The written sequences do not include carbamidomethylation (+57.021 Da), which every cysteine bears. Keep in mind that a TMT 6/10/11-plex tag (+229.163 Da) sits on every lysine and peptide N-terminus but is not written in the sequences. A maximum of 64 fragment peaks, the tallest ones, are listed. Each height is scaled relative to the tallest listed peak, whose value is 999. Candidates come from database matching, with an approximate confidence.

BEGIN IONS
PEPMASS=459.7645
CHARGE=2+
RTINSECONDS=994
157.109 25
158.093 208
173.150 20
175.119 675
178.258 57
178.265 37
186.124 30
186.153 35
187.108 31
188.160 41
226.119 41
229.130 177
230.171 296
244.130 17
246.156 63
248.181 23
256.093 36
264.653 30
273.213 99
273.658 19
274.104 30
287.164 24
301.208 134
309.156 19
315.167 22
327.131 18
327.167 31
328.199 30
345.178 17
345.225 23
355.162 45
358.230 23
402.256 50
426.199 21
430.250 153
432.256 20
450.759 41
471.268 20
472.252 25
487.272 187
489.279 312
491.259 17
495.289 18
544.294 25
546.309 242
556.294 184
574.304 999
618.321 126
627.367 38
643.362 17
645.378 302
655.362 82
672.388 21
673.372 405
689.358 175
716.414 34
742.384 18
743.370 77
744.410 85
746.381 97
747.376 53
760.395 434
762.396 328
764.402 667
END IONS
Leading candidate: AEGSVAR - 99%
Formula: C35[13C]4H68N11[15N]O13
Calculated monoisotopic mass: 917.5133 Da
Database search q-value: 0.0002
Marked peaks: y1-H2O+ = 157.109; y1-NH3+ = 158.093; y1+ = 175.119; int SV = 187.108; int GSV-H2O = 226.119; y2-NH3+ = 229.130; intact tag = 230.171; int GSV = 244.130; y2+ = 246.156; int EGS-H2O = 256.093; a1+ = 273.213; int EGS = 274.104; b1+ = 301.208; int GSVA = 315.167; y3-NH3+ = 328.199; y3+ = 345.225; a2+ = 402.256; b2+ = 430.250; y4+ = 432.256; p-H2O++ = 450.759; y5-H2O+ = 471.268; y5-NH3+ = 472.252; b3+ = 487.272; y5+ = 489.279; a4+ = 546.309; b4-H2O+ = 556.294; b4+ = 574.304; y6+ = 618.321; a5+ = 645.378; b5-H2O+ = 655.362; b5+ = 673.372; a6+ = 716.414; b6+ = 744.410

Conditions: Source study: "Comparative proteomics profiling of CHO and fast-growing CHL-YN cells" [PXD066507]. This one is from Cricetulus griseus. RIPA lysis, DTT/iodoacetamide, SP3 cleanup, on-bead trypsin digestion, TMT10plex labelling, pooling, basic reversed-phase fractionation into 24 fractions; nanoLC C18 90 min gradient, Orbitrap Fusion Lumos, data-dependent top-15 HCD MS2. Experimental condition: tmt channels: CHO-K1-IgG cells, CHL-YN-IgG cells, lung tissue (triplicates); fraction: 24. The enzyme used for digestion was trypsin. How were the spectra acquired? On Orbitrap Fusion Lumos, using HCD.